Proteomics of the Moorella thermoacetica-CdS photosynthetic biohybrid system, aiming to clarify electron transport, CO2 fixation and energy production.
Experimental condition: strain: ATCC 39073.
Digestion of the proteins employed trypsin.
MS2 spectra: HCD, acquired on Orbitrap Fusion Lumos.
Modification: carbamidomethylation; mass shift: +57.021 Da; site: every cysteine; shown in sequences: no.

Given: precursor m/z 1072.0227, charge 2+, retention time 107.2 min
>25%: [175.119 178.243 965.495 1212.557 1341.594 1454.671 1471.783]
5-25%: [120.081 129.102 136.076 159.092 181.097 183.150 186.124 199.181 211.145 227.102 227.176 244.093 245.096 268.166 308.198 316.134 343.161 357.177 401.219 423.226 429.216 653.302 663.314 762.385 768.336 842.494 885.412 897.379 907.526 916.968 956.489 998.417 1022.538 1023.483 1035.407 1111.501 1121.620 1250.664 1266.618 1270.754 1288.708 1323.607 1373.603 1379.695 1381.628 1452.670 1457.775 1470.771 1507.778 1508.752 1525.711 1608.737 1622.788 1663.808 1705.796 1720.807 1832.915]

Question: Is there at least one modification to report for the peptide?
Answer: Yep: oxidation on M5.

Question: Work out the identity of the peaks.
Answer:
- y(1), 175.119
- y(4), 653.302
- y(5), 768.336
- y(6), 897.379
- y(7), 998.417
- y(8), 1111.501
- y(9), 1212.557
- y(10), 1341.594
- y(11), 1454.671
- y(12), 1525.711
- y(14) 2+, 885.412
- b(2), 227.176
- y(10)-H2O, 1323.607
- y(14)-CH4SO, 1705.796
- a(2), 199.181
- internal-PM(+15.99)A, 316.134
- internal-PM(+15.99)AL, 429.216
- imm F, 120.081
- imm Y, 136.076
- imm W, 159.092

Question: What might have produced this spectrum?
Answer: ILFPM(+15.99)ALETLTEDEWYR (confidence 99%)

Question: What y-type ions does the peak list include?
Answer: y1, y4, y5, y6, y7, y8, y9, y10, y11, y12 and y14.

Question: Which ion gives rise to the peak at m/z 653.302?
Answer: The signal at m/z 653.302 corresponds to y(4), namely the last 4 residues (EWYR), charge 1+.